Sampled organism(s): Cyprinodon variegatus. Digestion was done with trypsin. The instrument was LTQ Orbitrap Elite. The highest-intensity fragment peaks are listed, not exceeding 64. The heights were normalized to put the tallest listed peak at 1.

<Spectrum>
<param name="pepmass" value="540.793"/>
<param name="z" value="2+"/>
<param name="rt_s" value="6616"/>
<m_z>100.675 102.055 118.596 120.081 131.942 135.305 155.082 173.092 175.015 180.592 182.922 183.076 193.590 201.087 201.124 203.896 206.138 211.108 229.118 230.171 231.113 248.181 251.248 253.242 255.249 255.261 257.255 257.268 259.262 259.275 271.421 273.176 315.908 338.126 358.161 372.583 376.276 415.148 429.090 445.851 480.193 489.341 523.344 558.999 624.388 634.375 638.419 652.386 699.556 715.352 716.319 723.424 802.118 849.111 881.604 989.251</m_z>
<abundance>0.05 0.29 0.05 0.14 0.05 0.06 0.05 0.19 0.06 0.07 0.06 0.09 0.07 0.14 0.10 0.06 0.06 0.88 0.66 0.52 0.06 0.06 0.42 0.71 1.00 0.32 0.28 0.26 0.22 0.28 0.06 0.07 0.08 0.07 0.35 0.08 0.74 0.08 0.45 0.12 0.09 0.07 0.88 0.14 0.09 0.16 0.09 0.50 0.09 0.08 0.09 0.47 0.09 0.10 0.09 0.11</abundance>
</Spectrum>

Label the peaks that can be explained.
- a1, 102.055
- immonium F, 120.081
- int. EA-CO, 173.092
- int. EA-H2O, 183.076
- int. EA, 201.087
- a2, 201.124
- b2-H2O, 211.108
- b2, 229.118
- tag ion, 230.171
- b3, 358.161
- y1, 376.276
- y2, 523.344
- y3-H2O, 634.375
- y3, 652.386
- y4, 723.424

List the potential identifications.
[Acetyl]-SVEAEFK[TMT6plex] (very high)

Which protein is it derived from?
Acyl-CoA binding domain containing 7 (A0A3Q2G8T7), residues 2 to 8.

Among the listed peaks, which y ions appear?
y1, y2, y3 and y4.

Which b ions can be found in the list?
b2 and b3.